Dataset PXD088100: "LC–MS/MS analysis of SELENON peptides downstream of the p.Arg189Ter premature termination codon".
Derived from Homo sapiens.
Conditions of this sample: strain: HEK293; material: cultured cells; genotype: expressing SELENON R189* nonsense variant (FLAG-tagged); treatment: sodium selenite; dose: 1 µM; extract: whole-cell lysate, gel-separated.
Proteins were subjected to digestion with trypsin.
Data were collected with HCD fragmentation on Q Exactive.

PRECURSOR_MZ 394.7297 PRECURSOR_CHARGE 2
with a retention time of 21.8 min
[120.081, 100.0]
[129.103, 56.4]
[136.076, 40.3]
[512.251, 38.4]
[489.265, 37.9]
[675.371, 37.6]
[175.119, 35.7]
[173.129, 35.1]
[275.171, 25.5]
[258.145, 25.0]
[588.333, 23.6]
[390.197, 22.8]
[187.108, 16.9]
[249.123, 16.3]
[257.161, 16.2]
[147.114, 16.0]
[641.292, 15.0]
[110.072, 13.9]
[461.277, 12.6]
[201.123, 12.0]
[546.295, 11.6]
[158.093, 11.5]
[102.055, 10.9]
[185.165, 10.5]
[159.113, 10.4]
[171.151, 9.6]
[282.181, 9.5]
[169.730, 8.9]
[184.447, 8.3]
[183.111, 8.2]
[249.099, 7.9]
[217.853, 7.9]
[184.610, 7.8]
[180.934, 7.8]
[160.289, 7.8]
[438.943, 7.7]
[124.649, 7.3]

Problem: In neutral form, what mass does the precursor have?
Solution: 787.445 Da, obtained as 2 × (m/z − 1.00728).

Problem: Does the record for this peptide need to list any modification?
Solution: The answer is no.

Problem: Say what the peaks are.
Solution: 129.103 is y1-H2O, 489.265 is y4, 675.371 is y6, 173.129 is a2, 275.171 is y2, 258.145 is y2-NH3, 588.333 is y5, 390.197 is y3, 257.161 is y2-H2O, 147.114 is y1, 201.123 is b2, 282.181 is b3-H2O, 183.111 is b2-H2O

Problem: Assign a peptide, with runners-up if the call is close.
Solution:
1) LSVVDQK | 0.99

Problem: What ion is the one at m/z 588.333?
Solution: mz=588.333; ion=y5; description=the last 5 residues (VVDQK), charge 1+

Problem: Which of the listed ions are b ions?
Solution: b2.